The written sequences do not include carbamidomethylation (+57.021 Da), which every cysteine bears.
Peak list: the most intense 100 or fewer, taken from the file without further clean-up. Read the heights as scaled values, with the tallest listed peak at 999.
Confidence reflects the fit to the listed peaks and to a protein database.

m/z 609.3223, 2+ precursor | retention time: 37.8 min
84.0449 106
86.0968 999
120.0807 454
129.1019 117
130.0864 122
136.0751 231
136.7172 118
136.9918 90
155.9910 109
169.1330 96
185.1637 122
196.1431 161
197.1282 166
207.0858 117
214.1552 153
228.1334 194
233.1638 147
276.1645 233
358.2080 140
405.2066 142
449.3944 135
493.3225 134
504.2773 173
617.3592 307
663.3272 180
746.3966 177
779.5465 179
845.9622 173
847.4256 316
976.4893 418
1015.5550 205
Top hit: QIETELVETR (99%)
Modified residues: none | Error: +0.1 ppm | Cleavages seen: 6 of 9 | Neutral mass: 1216.630 Da
What each peak is:
* 84.04 = imm E-H2O
* 86.10 = imm L/I
* 214.16 = a2
* 276.16 = y2
* 405.21 = y3
* 504.28 = y4
* 617.36 = y5
* 746.40 = y6
* 976.49 = y8

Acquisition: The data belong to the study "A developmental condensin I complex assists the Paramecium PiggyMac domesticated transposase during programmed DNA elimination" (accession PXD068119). The sample was obtained from Paramecium tetraurelia. Proteolytic enzyme: trypsin. Acquisition was done on timsTOF Pro 2.